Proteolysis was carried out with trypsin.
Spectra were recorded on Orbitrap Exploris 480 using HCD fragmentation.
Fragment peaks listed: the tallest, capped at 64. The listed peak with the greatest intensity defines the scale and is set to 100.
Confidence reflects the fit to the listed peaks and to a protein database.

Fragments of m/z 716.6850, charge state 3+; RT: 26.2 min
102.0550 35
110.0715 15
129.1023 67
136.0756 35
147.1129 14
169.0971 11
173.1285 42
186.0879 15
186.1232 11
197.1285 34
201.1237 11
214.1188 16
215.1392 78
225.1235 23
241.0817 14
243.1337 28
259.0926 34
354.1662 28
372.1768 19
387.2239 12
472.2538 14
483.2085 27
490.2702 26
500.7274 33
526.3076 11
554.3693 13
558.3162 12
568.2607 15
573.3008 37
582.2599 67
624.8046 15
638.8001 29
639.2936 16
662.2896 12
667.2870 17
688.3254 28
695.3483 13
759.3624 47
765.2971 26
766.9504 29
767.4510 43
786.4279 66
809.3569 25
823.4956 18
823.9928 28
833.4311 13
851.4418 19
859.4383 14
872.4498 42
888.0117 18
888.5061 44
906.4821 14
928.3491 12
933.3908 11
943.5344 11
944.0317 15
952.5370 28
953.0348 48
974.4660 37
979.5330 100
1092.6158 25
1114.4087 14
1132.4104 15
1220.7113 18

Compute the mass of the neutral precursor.
Using (m/z − 1.00728) × 3, the mass is 2147.033 Da.

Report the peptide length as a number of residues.
Number of residues: 18.

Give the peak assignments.
* 102.0550 = E immonium
* 110.0715 = H immonium
* 136.0756 = Y immonium
* 173.1285 = a2
* 201.1237 = b2
* 472.2538 = y4
* 500.7274 = b8(2+)
* 573.3008 = y5
* 582.2599 = b9(2+)
* 638.8001 = b10(2+)
* 688.3254 = y6
* 695.3483 = b11(2+)
* 759.3624 = y7
* 859.4383 = y14(2+)
* 872.4498 = y8
* 974.4660 = y16(2+)

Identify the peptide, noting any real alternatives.
TVDDFRHEYIIADTPEAR
Reliability: near certain, 99%
Other candidates: none
Probably mixed in: ELEELVNVKIPENLHNKK [z=3] - y1 147.1129, b2 243.1337, b3 372.1768, y4 526.3076, y8 979.5330, y9 1092.6158, y10 1220.7113